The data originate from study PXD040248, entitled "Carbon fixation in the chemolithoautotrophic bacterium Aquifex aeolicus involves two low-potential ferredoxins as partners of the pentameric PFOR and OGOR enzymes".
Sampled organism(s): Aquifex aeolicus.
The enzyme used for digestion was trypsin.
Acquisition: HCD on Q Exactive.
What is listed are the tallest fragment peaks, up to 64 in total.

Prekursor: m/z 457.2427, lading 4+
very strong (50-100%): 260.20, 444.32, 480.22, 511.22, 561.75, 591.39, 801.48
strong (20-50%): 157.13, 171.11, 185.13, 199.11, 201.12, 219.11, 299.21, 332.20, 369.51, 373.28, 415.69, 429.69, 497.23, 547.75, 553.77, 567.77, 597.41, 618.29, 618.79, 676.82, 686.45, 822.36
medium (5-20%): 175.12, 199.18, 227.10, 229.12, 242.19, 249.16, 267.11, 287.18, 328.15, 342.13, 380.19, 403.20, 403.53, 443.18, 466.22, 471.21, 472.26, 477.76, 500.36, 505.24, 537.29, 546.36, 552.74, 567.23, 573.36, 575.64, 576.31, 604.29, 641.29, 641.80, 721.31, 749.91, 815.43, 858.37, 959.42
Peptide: TPEDLEHHYIFAIIK - 0.99
Mods: none
Elemental formula: C86H128N20O24
Theoretical neutral mass: 1824.9410 Da
Matched intensity: 48%
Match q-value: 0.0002
Source protein: DNA-directed RNA polymerase subunit beta (rpoB, O67762)
Order not fixed by the main ion series: L5-H7, I14-K15
Ion assignments: 260.20 (y2), 373.28 (y3), 444.32 (y4), 591.39 (y5), 749.91 (y12++), 575.64 (y14+++), 199.11 (b2), 328.15 (b3), 443.18 (b4), 822.36 (b7), 959.42 (b8), 480.22 (b8++), 561.75 (b9++), 618.29 (b10++), 242.19 (y2-H2O), 471.21 (b8-H2O++), 552.74 (b9-H2O++), 171.11 (a2), 332.20 (int IFA), 342.13 (int PED), 380.19 (int LEH), 567.23 (int EHHY), 721.31 (int PEDLEH), 618.79 (b10++ isotope)